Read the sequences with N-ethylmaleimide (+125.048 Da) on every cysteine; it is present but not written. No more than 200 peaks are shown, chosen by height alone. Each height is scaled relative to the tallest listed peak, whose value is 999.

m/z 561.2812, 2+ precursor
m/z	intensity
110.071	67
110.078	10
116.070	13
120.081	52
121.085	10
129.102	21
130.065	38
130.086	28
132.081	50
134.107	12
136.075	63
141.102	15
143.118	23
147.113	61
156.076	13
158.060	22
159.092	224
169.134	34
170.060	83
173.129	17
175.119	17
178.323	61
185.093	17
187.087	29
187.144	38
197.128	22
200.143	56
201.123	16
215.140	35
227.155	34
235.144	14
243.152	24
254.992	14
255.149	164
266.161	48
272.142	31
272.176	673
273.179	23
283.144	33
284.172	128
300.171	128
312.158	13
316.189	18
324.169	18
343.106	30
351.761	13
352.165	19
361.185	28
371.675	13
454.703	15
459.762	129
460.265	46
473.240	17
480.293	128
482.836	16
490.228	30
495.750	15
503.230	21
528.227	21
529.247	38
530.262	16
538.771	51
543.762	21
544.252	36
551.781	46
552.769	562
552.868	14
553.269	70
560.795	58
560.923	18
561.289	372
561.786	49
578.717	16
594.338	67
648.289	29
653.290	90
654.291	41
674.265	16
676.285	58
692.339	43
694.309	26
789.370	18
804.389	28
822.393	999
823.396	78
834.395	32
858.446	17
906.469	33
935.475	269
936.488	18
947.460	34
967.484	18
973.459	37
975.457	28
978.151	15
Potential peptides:
#1 WICNPVHK (secure, 99%)
Mass error: -0.8 ppm; Share of listed intensity explained: 58%; Bonds covered: 6 of 7; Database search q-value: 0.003; Measured neutral mass: 1120.548 Da; Peptide ends: one end was not made by the enzyme; Order not shown by the fragments: P5-V6
Peak annotations:
822.393  y6
272.176  a2
552.769  prec-NH3 2+
935.475  y7
159.092  immonium W
480.293  y4
284.172  y2
300.171  b2
823.396  y6 isotope
553.269  prec-NH3 2+ isotope
594.338  y5
110.071  immonium H
147.113  y1
266.161  y2-H2O
169.134  internal-PV-CO
947.460  a7
343.106  internal-CN
130.086  y1-NH3
975.457  b7
273.179  a2 isotope
197.128  internal-PV
528.227  b3
129.102  y1-H2O

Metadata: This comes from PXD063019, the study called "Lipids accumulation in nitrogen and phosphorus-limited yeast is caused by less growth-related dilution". Organisms in this study: Yarrowia lipolytica and Rhodotorula toruloides. The study tests whether lipid accumulation in nitrogen- or phosphorus-limited oleaginous yeasts comes from higher lipid biosynthetic flux or from less dilution by growth, using 13C-glucose tracing and quantitative proteomics in Rhodotorula toruloides and Yarrowia lipolytica. These runs are label-free, absolute-quantification proteomics of R. toruloides lysate spiked with the UPS2 standard and fractionated by reverse-phase HPLC. Conditions of this sample: strain: IFO0880; material: cells; method: label-free data-dependent acquisition, Orbitrap Fusion Lumos. The digestion used trypsin. The spectra were recorded with HCD fragmentation.